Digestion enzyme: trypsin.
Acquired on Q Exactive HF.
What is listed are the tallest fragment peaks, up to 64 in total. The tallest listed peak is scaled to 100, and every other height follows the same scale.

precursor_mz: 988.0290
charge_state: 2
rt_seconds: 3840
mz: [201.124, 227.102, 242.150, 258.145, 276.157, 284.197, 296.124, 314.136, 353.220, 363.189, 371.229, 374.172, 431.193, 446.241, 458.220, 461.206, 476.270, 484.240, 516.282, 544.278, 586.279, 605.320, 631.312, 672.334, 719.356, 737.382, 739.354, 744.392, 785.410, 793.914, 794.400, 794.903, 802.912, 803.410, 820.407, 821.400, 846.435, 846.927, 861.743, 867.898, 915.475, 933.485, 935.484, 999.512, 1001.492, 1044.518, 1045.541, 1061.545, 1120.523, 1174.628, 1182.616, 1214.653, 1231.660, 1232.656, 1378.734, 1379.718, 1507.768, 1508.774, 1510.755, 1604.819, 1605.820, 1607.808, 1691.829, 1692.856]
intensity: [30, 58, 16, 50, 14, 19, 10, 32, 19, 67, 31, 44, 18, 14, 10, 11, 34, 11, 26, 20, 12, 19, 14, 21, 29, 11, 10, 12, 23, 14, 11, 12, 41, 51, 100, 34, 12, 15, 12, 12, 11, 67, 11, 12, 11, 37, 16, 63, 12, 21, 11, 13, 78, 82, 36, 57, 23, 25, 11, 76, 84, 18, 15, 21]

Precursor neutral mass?
Subtract 1.00728 from the m/z and multiply the result by 2: 1974.043 Da.

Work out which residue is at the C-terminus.
K, that is, lysine.

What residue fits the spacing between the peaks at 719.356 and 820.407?
The gap equals 101.051 and corresponds to threonine (T), which has a residue mass of 101.048.

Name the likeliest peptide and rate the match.
LGISPEFGLQITNEISEK (99%)

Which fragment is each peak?
y7 = 820.41 | y14 isotope = 1605.82 | y11 isotope = 1232.66 | y11 = 1231.66 | y14 = 1604.82 | y3 = 363.19 | y8 = 933.49 | y9 = 1061.55 | internal-PE = 227.10 | y14²⁺ isotope = 803.41 | y2-H2O = 258.15 | internal-PEF = 374.17 | y14²⁺ = 802.91 | y9-NH3 = 1044.52 | y12 = 1378.73 | y4 = 476.27 | internal-SPE = 314.14 | b4 = 371.23 | internal-IS = 201.12 | y6 = 719.36 | y13 isotope = 1508.77 | y13 = 1507.77 | internal-PEFGLQ = 672.33 | y10 = 1174.63 | internal-PEFGL = 544.28 | b4-H2O = 353.22 | y5 = 605.32 | b3 = 284.20 | internal-PEFG = 431.19 | internal-LQ = 242.15 | y15 = 1691.83 | internal-FGLQ = 446.24 | y2 = 276.16 | y14-H2O²⁺ = 793.91 | b7 = 744.39 | y14-NH3²⁺ isotope = 794.90 | y15²⁺ = 846.44 | internal-SPEF = 461.21 | y14-NH3²⁺ = 794.40 | y8-H2O = 915.48 | internal-SPE-H2O = 296.12